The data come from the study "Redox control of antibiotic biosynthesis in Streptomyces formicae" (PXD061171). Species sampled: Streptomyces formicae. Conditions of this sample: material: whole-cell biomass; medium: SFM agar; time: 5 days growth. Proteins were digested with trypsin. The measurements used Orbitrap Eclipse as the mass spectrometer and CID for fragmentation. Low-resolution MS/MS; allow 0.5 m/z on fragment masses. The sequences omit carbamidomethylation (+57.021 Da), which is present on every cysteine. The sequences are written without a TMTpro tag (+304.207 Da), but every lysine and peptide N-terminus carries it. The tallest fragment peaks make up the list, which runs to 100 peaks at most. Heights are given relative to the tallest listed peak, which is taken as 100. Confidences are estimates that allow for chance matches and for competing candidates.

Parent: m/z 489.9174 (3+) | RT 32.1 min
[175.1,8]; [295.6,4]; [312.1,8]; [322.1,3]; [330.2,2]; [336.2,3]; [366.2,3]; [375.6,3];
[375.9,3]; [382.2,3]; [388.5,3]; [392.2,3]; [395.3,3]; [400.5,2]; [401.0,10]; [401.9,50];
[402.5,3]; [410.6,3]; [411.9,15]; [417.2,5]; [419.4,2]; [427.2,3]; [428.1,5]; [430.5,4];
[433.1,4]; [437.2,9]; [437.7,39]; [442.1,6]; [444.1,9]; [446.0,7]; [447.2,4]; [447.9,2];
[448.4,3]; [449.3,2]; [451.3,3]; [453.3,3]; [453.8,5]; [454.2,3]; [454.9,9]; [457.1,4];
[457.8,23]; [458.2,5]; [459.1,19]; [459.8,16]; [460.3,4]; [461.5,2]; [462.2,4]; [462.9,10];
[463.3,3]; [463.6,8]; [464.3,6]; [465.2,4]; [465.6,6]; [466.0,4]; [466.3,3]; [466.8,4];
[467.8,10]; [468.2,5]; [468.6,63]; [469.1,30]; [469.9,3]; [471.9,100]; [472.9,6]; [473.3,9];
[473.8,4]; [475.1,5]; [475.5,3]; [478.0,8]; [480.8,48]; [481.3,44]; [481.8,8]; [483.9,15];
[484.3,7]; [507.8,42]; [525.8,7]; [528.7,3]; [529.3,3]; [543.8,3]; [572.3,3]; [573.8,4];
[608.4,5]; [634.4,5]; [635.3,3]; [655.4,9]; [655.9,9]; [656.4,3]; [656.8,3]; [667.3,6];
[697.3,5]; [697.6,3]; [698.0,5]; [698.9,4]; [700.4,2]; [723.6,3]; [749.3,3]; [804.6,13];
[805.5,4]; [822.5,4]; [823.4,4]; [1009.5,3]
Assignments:
y1 +R	175.1
y2 +M(ox)	322.1
y3 +H	459.1
y4 +L	572.3
y5 +Q	700.4
y7^2+ +TC	481.3
b3 +TTT	608.4
b6 +CQL	1009.5
precursor-H2O^3+	483.9
Candidates:
1. TTTCQLHM(ox)R | fairly confident
Intensity explained: 11%
Precursor neutral mass: 1466.730 Da
Residues the ladder does not order: T1-T2